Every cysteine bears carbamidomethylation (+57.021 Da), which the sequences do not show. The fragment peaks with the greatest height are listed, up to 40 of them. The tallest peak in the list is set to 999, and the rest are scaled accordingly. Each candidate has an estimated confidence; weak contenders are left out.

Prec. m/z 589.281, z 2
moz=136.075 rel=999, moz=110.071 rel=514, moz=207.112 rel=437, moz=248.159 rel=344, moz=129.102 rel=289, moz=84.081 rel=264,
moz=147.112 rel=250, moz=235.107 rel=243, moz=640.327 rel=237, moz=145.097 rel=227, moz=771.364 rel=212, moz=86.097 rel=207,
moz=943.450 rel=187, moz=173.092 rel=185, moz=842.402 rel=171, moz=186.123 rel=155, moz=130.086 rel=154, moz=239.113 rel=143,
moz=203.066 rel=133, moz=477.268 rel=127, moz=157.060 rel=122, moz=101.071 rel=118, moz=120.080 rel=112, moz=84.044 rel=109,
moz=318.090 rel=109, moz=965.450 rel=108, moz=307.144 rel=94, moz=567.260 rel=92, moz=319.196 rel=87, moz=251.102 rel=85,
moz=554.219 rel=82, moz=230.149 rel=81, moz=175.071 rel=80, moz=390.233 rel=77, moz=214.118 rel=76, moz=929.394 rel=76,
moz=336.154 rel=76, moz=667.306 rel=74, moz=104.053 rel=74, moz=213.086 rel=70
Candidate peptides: {"YATAMYSAATK": "99%"}
Mods: none | Theoretical neutral mass: 1176.5485 Da | Matched intensity: 66% | Cleavages seen: 9 of 10 | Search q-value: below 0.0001 | Taxon: Mytilus edulis | Measured neutral mass: 1176.547 Da
Ion assignments:
m/z 84.081: imm. K-NH3
m/z 104.053: imm. M
m/z 129.102: y1-H2O
m/z 130.086: y1-NH3
m/z 136.075: imm. Y
m/z 145.097: internal AT-CO
m/z 147.112: y1
m/z 173.092: internal AT
m/z 207.112: a2
m/z 230.149: y2-H2O
m/z 235.107: b2
m/z 248.159: y2
m/z 251.102: internal YS
m/z 319.196: y3
m/z 336.154: b3
m/z 390.233: y4
m/z 477.268: y5
m/z 640.327: y6
m/z 771.364: y7
m/z 842.402: y8
m/z 943.450: y9

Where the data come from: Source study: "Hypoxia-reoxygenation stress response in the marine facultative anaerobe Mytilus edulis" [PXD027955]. In terms of species, the sample is from Mytilus edulis. Recorded for this sample: material: digestive gland mitochondria; extract: phosphoprotein enrichment; treatment: hypoxia-reoxygenation (10 min anoxia, 15 min reoxygenation). Enzyme used for proteolysis: trypsin. Spectra from Q Exactive.